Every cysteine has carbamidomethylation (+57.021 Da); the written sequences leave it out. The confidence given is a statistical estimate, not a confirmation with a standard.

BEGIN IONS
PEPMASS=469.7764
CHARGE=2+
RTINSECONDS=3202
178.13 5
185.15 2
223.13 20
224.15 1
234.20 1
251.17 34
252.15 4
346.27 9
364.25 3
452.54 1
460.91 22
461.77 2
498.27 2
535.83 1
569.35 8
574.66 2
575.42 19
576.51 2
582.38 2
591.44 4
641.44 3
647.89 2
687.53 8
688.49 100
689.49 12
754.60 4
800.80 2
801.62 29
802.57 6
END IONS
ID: HLLNYLR(+10)
Conf.: 99%
Mods: a heavy SILAC label on R7; Formula: C37[13C]6H69N9[15N]4O10; Calculated monoisotopic mass: 937.5373 Da; Bond coverage: 5 of 6; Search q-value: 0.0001; Protein match: Small ribosomal subunit protein uS15 (rpsO, A6QGH2); Position in protein: 65-71; Measured neutral mass: 937.538 Da
Annotated peaks:
185.15 y1
575.42 y4
688.49 y5
801.62 y6
251.17 b2
364.25 b3
641.44 b5
754.60 b6
346.27 b3-H2O
223.13 a2
460.91 prec-H2O++
576.51 y4 isotope
689.49 y5 isotope
802.57 y6 isotope

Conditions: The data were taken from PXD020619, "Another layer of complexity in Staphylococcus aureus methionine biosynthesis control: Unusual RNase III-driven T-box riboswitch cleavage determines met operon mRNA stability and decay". Sampled organism(s): Staphylococcus aureus subsp. aureus str. Newman. Enzyme: trypsin. Acquired with CID fragmentation. Fragment tolerance: 0.5 m/z.